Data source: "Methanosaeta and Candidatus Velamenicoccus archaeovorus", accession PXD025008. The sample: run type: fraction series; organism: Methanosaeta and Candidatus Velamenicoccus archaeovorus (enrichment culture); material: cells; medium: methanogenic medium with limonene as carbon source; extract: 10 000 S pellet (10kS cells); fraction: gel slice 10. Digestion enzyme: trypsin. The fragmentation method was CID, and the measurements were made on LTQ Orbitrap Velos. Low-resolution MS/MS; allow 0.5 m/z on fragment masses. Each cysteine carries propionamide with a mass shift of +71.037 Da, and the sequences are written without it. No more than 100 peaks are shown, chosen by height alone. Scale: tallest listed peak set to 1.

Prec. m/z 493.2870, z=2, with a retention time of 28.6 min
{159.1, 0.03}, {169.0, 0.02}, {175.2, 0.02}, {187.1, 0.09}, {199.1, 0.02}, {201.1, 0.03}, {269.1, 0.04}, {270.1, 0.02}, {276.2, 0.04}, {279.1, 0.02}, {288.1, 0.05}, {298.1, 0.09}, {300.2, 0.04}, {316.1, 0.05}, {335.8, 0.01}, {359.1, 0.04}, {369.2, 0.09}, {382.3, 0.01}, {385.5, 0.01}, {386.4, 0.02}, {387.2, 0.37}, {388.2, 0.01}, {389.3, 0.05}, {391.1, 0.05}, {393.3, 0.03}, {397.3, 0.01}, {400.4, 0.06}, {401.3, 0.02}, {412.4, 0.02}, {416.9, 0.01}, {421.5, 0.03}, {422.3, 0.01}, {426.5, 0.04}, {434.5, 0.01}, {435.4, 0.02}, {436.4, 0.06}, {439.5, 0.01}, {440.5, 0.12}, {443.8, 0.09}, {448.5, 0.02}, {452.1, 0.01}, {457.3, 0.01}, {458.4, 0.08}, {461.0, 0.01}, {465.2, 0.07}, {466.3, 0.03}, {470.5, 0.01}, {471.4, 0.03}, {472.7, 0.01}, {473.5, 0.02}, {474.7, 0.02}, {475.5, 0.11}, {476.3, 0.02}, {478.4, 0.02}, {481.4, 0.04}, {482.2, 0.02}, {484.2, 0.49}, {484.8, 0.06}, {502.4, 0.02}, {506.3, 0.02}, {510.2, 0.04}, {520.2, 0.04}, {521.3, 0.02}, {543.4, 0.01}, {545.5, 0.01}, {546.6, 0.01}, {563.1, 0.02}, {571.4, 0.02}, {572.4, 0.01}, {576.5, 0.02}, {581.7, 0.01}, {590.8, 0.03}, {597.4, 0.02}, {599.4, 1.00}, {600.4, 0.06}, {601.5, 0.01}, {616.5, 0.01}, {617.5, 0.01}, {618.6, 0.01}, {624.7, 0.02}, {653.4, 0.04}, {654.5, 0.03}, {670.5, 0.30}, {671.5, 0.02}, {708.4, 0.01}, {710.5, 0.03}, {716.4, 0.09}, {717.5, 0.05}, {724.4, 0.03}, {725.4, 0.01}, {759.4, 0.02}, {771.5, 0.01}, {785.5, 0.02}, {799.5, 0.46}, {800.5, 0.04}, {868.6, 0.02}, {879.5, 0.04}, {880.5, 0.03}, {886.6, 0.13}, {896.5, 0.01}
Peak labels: y2 288.1, y3 387.2, y4 502.4, y6 759.4, b5 599.4, y3-H2O 369.2, y3 M+1 388.2, b5 M+1 600.4
Candidates, best first:
* LLEQDVLR, probability 0.70
* VTVPKQGEK, probability 0.15
The evidence is split between these peptides.
Neutral mass: 984.559 Da